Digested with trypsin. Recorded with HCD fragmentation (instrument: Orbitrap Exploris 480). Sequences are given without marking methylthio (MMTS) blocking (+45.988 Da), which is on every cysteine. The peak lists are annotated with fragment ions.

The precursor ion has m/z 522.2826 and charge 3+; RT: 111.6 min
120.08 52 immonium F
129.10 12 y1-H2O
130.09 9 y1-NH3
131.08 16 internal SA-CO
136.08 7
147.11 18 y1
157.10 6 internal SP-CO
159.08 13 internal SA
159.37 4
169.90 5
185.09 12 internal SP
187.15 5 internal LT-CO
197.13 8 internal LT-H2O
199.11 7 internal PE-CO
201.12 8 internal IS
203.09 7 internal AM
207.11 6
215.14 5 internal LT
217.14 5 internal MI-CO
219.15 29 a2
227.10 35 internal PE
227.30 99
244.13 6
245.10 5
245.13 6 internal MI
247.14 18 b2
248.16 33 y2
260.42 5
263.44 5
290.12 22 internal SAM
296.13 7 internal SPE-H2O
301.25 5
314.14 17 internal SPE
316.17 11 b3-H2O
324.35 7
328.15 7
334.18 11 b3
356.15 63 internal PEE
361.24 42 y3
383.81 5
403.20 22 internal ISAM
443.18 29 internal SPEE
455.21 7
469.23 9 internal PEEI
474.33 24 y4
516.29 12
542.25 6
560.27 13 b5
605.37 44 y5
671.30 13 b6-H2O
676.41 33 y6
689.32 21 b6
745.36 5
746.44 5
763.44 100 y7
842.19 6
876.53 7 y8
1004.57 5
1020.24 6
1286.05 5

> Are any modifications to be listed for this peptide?
No modification to report.

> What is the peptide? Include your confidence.
VFSPEEISAMILTK
ID confidence: secure, 99%

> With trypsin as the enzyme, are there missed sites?
The peptide contains none.

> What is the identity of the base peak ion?
That's y7 at m/z 763.44, in other words the last 7 residues (SAMILTK), charge 1+.